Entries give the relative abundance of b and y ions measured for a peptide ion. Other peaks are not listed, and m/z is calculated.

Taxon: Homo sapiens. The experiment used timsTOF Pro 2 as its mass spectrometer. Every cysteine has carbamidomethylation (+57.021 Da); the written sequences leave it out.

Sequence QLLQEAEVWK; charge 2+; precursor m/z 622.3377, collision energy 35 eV
```text
333.192, 634 [y(2)]
355.234, 806 [b(3)]
432.261, 503 [y(3)]
561.303, 579 [y(4)]
632.340, 503 [y(5)]
761.383, 517 [y(6)]
889.441, 999 [y(7)]
1002.525, 951 [y(8)]
1115.609, 510 [y(9)]
```

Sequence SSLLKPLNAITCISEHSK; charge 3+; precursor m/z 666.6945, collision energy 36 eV
```text
288.155, 562 [b(3)]
401.239, 618 [b(4)]
462.779, 805 [b(9)^2]
500.246, 389 [y(4)]
573.285, 700 [y(10)^2]
587.278, 999 [y(5)]
700.362, 687 [y(6)]
739.471, 603 [b(7)]
853.514, 375 [b(8)]
860.393, 749 [y(7)]
924.551, 423 [b(9)]
961.441, 597 [y(8)]
1037.635, 541 [b(10)]
1074.525, 479 [y(9)]
1259.605, 389 [y(11)]
```

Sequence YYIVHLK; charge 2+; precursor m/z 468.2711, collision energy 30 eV
```text
327.134, 742 [b(2)]
397.256, 639 [y(3)]
496.324, 624 [y(4)]
539.286, 779 [b(4)]
609.408, 999 [y(5)]
772.472, 661 [y(6)]
```

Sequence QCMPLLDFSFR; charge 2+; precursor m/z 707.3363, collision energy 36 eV
```text
420.137, 413 [b(3)]
556.288, 65 [y(4)]
671.315, 652 [y(5)]
784.399, 999 [y(6)]
897.483, 514 [y(7)]
994.536, 355 [y(8)]
1125.576, 528 [y(9)]
```

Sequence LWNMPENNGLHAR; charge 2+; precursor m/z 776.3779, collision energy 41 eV
```text
300.171, 731 [b(2)]
383.215, 404 [y(3)]
414.214, 351 [b(3)]
496.299, 328 [y(4)]
545.254, 179 [b(4)]
553.320, 457 [y(5)]
667.363, 69 [y(6)]
781.406, 331 [y(7)]
885.392, 334 [b(7)]
910.449, 314 [y(8)]
1007.502, 999 [y(9)]
1138.542, 364 [y(10)]
1252.585, 291 [y(11)]
```

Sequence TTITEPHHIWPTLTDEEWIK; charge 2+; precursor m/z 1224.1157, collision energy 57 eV
```text
704.361, 999 [y(5)]
780.389, 948 [b(7)]
819.388, 670 [y(6)]
917.448, 531 [b(8)]
1030.532, 809 [b(9)]
1033.520, 911 [y(8)]
1231.620, 936 [y(10)]
1417.700, 974 [y(11)]
```

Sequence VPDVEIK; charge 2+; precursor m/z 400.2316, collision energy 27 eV
```text
312.155, 523 [b(3)]
389.239, 825 [y(3)]
488.308, 919 [y(4)]
540.266, 811 [b(5)]
603.335, 999 [y(5)]
700.388, 469 [y(6)]
```

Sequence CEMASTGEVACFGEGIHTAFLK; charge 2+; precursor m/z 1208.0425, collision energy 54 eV
```text
290.081, 999 [b(2)]
492.158, 623 [b(4)]
579.350, 248 [y(5)]
716.409, 185 [y(6)]
866.302, 242 [b(8)]
965.370, 331 [b(9)]
1036.407, 401 [b(10)]
1219.647, 369 [y(11)]
1529.571, 127 [b(14)]
1549.783, 57 [y(14)]
```

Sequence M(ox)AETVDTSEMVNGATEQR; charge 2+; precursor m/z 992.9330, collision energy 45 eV
```text
219.080, 999 [b(2)]
348.122, 745 [b(3)]
432.220, 423 [y(3)]
449.170, 330 [b(4)]
548.238, 364 [b(5)]
604.305, 504 [y(5)]
661.326, 140 [y(6)]
764.313, 525 [b(7)]
775.369, 334 [y(7)]
851.345, 229 [b(8)]
874.438, 279 [y(8)]
980.388, 334 [b(9)]
1005.478, 262 [y(9)]
1134.521, 364 [y(10)]
1221.553, 161 [y(11)]
1322.600, 351 [y(12)]
```

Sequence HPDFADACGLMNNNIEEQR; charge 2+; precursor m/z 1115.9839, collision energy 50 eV
```text
432.220, 415 [y(3)]
561.263, 528 [y(4)]
683.278, 999 [b(6)]
1147.516, 471 [y(9)]
1215.492, 603 [b(11)]
1548.689, 509 [y(13)]
```

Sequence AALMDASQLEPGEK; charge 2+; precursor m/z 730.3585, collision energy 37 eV
```text
256.166, 999 [b(3)]
333.177, 748 [y(3)]
430.230, 827 [y(4)]
559.272, 410 [y(5)]
573.270, 192 [b(6)]
672.356, 503 [y(6)]
788.361, 370 [b(8)]
800.415, 496 [y(7)]
887.447, 291 [y(8)]
901.445, 357 [b(9)]
958.484, 867 [y(9)]
1030.487, 701 [b(10)]
1073.511, 569 [y(10)]
1204.551, 860 [y(11)]
1317.635, 278 [y(12)]
```